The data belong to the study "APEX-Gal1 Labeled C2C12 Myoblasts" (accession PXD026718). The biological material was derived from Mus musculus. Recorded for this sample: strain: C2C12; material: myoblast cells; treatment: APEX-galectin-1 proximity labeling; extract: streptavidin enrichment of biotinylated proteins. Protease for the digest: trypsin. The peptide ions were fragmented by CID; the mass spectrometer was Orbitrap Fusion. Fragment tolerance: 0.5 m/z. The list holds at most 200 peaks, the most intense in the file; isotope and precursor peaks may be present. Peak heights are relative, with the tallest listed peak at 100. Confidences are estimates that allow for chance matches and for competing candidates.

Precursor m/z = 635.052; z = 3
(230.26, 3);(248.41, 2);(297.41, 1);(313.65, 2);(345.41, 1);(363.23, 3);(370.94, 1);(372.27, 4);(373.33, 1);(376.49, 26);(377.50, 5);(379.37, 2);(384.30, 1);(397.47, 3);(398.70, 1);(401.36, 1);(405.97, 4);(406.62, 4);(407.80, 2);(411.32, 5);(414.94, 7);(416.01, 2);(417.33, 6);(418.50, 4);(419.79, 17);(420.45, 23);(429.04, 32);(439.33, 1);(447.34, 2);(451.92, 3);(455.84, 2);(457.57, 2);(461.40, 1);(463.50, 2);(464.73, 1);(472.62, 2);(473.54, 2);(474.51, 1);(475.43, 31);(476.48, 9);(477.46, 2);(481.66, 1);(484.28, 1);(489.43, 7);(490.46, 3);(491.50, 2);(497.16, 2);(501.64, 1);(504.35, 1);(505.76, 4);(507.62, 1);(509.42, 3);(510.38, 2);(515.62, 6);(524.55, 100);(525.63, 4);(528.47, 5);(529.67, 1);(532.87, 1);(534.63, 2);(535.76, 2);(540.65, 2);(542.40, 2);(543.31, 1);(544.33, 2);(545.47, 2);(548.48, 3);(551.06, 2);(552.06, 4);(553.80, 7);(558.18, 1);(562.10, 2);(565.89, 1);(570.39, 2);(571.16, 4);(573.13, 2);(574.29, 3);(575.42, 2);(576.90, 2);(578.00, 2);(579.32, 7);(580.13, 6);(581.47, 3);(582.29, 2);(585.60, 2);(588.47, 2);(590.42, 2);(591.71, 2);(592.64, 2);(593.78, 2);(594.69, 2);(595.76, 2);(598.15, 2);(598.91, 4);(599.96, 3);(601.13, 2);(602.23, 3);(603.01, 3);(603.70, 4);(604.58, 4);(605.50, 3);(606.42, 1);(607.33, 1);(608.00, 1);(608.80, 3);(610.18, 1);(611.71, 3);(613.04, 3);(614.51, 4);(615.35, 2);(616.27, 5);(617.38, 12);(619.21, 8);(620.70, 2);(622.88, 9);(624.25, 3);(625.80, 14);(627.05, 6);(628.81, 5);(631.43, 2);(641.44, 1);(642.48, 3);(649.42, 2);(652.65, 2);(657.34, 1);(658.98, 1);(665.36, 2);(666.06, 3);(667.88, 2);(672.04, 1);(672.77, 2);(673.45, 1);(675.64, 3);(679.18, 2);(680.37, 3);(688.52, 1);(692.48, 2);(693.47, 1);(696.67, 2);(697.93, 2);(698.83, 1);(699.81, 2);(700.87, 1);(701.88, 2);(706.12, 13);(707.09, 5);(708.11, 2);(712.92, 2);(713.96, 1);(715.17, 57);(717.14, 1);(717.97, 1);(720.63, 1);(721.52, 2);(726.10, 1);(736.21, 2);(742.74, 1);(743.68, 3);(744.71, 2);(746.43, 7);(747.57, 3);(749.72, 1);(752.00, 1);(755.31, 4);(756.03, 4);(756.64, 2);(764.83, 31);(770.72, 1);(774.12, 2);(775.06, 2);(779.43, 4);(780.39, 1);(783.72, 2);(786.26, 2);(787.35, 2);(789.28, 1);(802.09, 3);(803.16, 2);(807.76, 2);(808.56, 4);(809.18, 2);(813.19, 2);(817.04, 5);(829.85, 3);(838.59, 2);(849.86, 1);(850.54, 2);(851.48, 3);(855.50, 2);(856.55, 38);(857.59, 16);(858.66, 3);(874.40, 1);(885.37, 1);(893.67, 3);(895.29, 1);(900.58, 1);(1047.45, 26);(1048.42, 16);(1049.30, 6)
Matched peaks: 376.49 = y(1) +K[TMT6plex]; 475.43 = y(2) +V; 746.43 = y(5) +DGV; 1047.45 = y(8) +PGF; 524.55 = y(8)^2; 528.47 = b(3) +AK[TMT6plex]V; 642.48 = b(4) +N; 856.55 = b(6) +TI; 715.17 = b(12)^2; 764.83 = b(13)^2 +V; 419.79 = b(6)-18^2; 706.12 = b(12)-18^2; 429.04 = b(6)^2 or b(2); 377.50 = y(1) M+1; 476.48 = y(2) M+1; 747.57 = y(5) M+1; 857.59 = b(6) M+1; 1048.42 = y(8) M+1
Ranking:
- AK[TMT6plex]VNTIPGFDGVVK[TMT6plex]	secure
Chemical formula: C82[13C]8H149N19[15N]2O23; Theoretical neutral mass: 1902.1344 Da; Matched intensity: 47%; Bonds covered: 6 of 13; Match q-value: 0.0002; Species: Mus musculus; Measured neutral mass: 1902.134 Da